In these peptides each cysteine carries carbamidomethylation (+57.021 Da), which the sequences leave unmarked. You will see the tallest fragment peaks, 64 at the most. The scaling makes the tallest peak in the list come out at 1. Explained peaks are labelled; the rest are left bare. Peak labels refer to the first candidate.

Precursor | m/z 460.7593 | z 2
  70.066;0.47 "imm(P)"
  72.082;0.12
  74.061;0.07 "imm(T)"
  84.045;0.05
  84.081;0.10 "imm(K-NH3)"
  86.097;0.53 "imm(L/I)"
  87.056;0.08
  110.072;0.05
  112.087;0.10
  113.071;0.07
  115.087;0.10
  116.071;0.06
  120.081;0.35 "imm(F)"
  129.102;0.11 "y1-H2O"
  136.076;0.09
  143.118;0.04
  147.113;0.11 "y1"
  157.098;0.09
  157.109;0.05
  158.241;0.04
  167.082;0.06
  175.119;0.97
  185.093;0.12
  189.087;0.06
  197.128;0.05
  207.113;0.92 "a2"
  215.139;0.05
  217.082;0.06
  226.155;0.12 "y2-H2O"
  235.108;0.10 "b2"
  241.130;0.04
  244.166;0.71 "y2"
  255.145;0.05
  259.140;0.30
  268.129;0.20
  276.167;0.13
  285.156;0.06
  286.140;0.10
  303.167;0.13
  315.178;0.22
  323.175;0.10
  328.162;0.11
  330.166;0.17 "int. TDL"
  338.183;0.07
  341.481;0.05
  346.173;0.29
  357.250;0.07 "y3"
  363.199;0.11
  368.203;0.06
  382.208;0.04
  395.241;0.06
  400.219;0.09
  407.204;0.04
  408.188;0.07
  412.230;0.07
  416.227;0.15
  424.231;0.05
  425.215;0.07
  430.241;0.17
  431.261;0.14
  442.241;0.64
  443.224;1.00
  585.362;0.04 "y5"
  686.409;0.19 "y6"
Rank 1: SFTDLLPK
How sure: 0.99
PTMs: none | Monoisotopic mass: 919.5015 Da | Mass error: +2.8 ppm | Backbone bonds with an ion: 5 of 7 | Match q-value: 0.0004 | From protein: DNA replication and repair protein RecF (recF, A0AAE6IR10) | Location: 314-321 | Stretches of unproven order: S1-F2, D4-L5

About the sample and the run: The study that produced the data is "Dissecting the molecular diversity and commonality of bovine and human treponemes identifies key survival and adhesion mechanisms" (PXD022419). Sample conditions: organism: Treponema phagedenis; material: cell pellet. Enzyme used for proteolysis: trypsin. Run on Q Exactive.